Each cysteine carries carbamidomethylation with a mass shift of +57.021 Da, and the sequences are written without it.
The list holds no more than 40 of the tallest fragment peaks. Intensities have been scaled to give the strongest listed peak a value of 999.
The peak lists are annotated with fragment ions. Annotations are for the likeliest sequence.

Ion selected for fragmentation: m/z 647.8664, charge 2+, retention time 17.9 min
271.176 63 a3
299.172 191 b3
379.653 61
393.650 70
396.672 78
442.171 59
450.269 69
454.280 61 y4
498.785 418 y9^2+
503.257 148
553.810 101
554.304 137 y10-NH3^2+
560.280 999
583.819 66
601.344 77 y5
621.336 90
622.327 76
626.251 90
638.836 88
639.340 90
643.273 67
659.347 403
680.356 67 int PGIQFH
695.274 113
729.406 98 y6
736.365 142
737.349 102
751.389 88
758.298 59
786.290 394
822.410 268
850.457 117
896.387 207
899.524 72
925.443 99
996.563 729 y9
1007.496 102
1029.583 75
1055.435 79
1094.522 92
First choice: IGQPGIQFHAVK, probability 0.90
Mods: none
Calculated mass: 1293.7194 Da
Precursor mass error: -0.9 ppm
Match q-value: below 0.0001
Source protein: Chorismate synthase (aroC, A0AAE6KSR8)
Taxon: Myxococcus xanthus
Order not fixed by the main ion series: I1-Q3, P4-I6, H9-K12

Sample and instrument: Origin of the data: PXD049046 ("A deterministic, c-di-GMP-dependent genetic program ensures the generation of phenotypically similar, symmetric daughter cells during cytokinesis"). Species of origin: Myxococcus xanthus. Proteins were subjected to digestion with trypsin. Instrument and fragmentation method: Orbitrap Exploris 480, HCD.